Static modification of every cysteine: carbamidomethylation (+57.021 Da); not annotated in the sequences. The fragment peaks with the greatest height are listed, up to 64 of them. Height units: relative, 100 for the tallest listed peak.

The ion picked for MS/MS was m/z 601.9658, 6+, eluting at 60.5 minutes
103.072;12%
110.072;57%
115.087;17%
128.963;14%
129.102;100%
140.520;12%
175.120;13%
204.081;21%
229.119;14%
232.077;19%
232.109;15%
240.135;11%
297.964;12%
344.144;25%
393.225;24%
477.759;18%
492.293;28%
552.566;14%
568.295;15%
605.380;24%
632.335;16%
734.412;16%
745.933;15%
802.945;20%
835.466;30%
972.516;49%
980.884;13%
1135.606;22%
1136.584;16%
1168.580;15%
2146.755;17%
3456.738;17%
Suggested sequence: ACVVHGSDLKDM(ox)TSEQLDDILKYHTEIVFAR (prob. 90%)
Modified residues: oxidation on M12
Calculated mass: 3605.7494 Da
Intensity explained: 58%
Protein match: Sodium/potassium-transporting ATPase subunit alpha-1 (ATP1A1, P05023)
Taxon: Homo sapiens
Observed mass: 3605.751 Da
Residues the ladder does not order: A1-C2, V3-D18, D19-L21, F29-A30
Ions assigned: 110.072 Imm-H; 175.120 y1; 204.081 a2; 229.119 internal-DL; 232.077 b2; 344.144 internal-LDD; 393.225 y3; 477.759 y8-H2O 2+; 492.293 y4; 568.295 y9 2+; 605.380 y5; 632.335 y10 2+; 734.412 y6; 802.945 y13 2+; 835.466 y7; 972.516 y8; 1135.606 y9

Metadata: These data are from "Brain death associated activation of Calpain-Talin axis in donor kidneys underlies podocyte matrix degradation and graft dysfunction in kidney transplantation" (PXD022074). Material from Homo sapiens was analysed. Sample details: run type: fraction series; material: kidney cortex biopsy, pooled; fraction: gel slice 08. Protease used: trypsin. Run on Q Exactive HF.